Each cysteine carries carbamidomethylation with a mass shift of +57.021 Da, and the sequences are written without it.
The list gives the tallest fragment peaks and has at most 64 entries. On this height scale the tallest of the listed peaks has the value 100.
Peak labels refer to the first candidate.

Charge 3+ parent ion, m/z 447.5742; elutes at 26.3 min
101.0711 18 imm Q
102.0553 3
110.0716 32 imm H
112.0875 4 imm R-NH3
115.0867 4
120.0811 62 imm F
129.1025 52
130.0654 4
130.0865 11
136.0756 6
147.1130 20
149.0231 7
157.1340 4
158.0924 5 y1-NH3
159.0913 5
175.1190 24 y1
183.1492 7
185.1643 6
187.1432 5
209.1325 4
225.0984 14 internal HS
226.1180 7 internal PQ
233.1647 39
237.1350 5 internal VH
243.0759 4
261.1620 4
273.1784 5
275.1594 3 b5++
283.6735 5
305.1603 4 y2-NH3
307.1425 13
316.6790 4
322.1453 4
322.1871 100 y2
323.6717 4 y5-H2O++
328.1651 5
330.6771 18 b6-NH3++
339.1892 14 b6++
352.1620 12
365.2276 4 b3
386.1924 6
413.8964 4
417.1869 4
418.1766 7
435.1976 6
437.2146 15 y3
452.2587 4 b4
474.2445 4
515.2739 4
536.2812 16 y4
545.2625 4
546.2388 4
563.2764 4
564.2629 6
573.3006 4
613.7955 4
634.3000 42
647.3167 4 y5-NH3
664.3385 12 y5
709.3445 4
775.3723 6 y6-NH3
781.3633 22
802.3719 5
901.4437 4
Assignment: KVHSPQQVDFR
ID confidence: secure
Alternative assignments: none
Modifications: none
Monoisotopic mass: 1339.6997 Da
Error: +0.8 ppm
Intensity explained: 50%
Bonds covered: 8 of 10
Protein match: Myosin light chain kinase, smooth muscle (MYLK, Q15746)
Taxon: Homo sapiens
Residues the ladder does not order: K1-H3

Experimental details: This sample is of Homo sapiens origin. Conditions of this sample: run type: fraction series; material: kidney cortex biopsy, pooled; fraction: gel slice 06. Protease: trypsin. The spectra were recorded on Q Exactive HF.